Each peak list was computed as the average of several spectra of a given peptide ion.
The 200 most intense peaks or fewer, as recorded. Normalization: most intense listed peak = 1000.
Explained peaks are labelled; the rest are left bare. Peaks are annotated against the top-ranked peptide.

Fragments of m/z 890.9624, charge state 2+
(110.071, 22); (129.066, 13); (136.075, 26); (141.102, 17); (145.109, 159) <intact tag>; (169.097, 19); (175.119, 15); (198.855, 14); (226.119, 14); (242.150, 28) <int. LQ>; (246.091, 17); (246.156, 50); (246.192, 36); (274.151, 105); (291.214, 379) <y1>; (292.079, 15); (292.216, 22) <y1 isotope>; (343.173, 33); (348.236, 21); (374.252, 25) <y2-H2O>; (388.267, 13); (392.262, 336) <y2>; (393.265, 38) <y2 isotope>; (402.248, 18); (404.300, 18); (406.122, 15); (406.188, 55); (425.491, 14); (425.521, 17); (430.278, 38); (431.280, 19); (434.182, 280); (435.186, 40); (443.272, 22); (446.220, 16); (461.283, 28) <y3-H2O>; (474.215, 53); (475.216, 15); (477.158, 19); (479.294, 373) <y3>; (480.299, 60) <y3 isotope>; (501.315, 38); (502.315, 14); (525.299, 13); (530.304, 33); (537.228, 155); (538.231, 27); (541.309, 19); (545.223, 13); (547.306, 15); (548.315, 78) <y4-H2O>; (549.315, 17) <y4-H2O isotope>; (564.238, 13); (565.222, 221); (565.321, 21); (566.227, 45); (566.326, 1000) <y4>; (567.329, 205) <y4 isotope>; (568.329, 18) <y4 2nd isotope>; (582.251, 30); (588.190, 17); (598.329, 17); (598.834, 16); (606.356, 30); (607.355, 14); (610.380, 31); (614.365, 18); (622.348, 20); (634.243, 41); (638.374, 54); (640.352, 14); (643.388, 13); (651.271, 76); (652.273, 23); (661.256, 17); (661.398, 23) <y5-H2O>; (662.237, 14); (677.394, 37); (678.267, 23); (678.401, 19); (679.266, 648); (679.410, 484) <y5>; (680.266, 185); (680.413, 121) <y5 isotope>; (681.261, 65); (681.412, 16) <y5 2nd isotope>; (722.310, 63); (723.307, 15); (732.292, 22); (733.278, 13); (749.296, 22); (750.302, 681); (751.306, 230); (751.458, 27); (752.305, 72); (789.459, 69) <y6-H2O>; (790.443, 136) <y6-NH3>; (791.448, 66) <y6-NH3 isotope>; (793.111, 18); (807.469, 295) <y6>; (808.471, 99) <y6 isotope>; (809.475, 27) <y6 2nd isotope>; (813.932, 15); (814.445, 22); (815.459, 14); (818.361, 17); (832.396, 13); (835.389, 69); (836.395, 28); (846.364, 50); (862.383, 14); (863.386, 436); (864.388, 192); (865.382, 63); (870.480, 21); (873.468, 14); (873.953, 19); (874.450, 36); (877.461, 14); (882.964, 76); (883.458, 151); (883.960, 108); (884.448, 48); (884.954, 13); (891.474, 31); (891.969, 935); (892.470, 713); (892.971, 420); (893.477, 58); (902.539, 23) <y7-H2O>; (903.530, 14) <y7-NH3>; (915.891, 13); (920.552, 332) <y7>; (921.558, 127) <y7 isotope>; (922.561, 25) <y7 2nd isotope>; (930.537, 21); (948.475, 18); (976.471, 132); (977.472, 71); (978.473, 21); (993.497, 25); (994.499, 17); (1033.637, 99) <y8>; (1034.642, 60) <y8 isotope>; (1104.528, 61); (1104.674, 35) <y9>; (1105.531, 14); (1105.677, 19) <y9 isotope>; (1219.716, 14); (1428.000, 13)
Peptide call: [iTRAQ4plex]-E[Glu->pyro-Glu]C[Carbamidomethyl]M[Oxidation]NALLQISSTK[iTRAQ4plex] (99%)
Modified residues: an iTRAQ 4-plex tag on the N-terminus, cyclisation to pyroglutamate on E1, carbamidomethylation on C2, oxidation on M3 and an iTRAQ 4-plex tag on K13 | Chemical formula: C69[13C]6H129N19[15N]2O24S2 | Matched intensity: 37% | Bonds covered: 9 of 12 | Order taken from the database: E1-N4

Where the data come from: The biological source of the sample is Plasmodium falciparum. Peptides were fragmented with HCD.